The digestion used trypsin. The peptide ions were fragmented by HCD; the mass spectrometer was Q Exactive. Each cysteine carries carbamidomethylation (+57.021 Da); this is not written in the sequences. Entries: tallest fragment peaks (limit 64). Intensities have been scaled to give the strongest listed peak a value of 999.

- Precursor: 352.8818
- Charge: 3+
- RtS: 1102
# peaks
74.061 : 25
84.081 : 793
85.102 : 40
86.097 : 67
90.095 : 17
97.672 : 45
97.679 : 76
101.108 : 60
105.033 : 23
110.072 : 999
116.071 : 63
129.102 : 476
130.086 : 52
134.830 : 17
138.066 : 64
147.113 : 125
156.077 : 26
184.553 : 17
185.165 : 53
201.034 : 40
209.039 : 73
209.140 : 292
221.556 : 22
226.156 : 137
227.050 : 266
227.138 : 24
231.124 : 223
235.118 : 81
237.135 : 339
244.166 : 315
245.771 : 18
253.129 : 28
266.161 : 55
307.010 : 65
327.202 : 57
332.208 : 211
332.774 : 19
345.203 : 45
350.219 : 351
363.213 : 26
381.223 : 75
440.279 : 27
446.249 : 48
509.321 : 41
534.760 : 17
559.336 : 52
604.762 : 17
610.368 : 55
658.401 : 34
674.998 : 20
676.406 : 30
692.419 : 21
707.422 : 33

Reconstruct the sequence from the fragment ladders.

The precursor, m/z 352.8818 with charge state 3+, has neutral mass 1055.624 Da.

y series (read from the C-terminus; start 19.018, water plus a proton):
y1 147.113: +128.095 = K
y2 244.166: +97.053 = P
y3 381.223: +137.057 = H
y4 509.321: +128.098 = K
y5 610.368: +101.047 = T
y6 707.422: +97.054 = P
Remainder from the last y ion to MH+: 349.21 = a gap that this step does not resolve

b series | from N-terminus | start H+ (1.007):
b2 237.135: +236.128 = a gap that could be H + V
b3 350.219: +113.084 = L/I

Sequence with mass gaps: <gap 236.128>LPTKHPK. Mass does not tell L from I, so L stands for either.

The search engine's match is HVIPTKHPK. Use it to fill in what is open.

HV weighs 236.127, for the gap of 236.128.
Total: 1055.624 Da calculated, 1055.624 Da from the precursor.

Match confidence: 0.99
Peak assignments:
| m/z | ion |
|---|---|
| 74.061 | y1^2 |
| 84.081 | immonium K-17 |
| 86.097 | immonium L/I |
| 101.108 | immonium K |
| 110.072 | immonium H |
| 129.102 | y1-18 |
| 130.086 | y1-17 |
| 147.113 | y1 |
| 209.140 | a2 |
| 226.156 | y2-18 |
| 227.138 | y2-17 |
| 235.118 | int. HP |
| 237.135 | b2 |
| 244.166 | y2 |
| 266.161 | int. KH |
| 327.202 | int. PTK |
| 332.208 | b3-18 |
| 350.219 | b3 |
| 363.213 | y3-18 |
| 381.223 | y3 |
| 509.321 | y4 |
| 610.368 | y5 |
| 658.401 | b6-18 |
| 707.422 | y6 |